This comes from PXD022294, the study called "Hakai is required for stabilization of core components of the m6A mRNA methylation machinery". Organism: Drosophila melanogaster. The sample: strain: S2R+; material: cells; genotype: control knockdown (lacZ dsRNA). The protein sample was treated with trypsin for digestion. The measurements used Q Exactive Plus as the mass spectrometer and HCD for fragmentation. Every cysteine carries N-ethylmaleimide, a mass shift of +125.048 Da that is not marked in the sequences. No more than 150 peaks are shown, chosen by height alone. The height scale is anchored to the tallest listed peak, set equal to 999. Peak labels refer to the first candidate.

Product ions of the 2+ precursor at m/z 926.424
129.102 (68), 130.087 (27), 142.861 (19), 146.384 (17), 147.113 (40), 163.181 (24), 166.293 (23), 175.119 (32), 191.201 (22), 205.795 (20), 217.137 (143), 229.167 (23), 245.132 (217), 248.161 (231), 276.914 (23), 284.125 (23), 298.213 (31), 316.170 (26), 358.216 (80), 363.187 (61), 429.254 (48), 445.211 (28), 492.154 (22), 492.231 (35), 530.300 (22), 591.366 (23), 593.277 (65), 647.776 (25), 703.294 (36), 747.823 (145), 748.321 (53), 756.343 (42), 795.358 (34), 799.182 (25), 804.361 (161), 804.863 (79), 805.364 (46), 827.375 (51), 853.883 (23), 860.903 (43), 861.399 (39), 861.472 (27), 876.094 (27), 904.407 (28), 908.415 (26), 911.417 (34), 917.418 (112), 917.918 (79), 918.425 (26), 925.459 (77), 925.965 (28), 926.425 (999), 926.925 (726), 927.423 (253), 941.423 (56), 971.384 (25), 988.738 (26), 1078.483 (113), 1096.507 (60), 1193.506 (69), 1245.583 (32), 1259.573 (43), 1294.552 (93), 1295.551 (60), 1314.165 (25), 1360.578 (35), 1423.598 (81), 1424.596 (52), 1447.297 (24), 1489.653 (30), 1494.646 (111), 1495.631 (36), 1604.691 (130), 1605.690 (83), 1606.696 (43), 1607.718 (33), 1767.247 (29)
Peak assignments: 147.113 y1+ +K | 248.161 y2+ +T | 363.187 y3+ +D | 492.231 y4+ +E | 593.277 y5+ +T | 756.343 y6+ +Y | 827.375 y7+ +A | 941.423 y8+ +N | 1078.483 y9+ +H | 1193.506 y10+ +D | 1294.552 y11+ +T | 647.776 y11++ | 1423.598 y12+ +E | 1494.646 y13+ +A | 747.823 y13++ | 804.361 y14++ +I | 860.903 y15++ +L | 245.132 b2+ +ML | 358.216 b3+ +I | 429.254 b4+ +A | 1096.507 b10+ | 1259.573 b11+ +Y | 1489.653 b13+ +TE | 1604.691 b14+ +D | 129.102 y1-H2O+ | 130.087 y1-NH3+ | 703.294 y12-H2O++ | 795.358 y14-H2O++ | 217.137 a2+ | 917.418 prec-H2O++ | 926.425 prec++ | 298.213 int LIA | 748.321 y13++ 13C | 804.863 y14++ 13C | 805.364 y14++ 13C2 | 861.399 y15++ 13C | 917.918 prec-H2O++ 13C | 918.425 prec-H2O++ 13C2 | 926.925 prec++ 13C | 927.423 prec++ 13C2 | 1295.551 y11+ 13C | 1424.596 y12+ 13C | 1605.690 b14+ 13C | 1606.696 b14+ 13C2
Call: MLIAETDHNAYTEDTK [very strong, 99%]
PTMs: none; Chemical formula: C78H122N20O30S; Monoisotopic mass: 1850.8356 Da; Cleavages seen: 15 of 15; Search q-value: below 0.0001; Source protein: Splicing factor 3B subunit 3 (Sf3b3, Q9W0M7)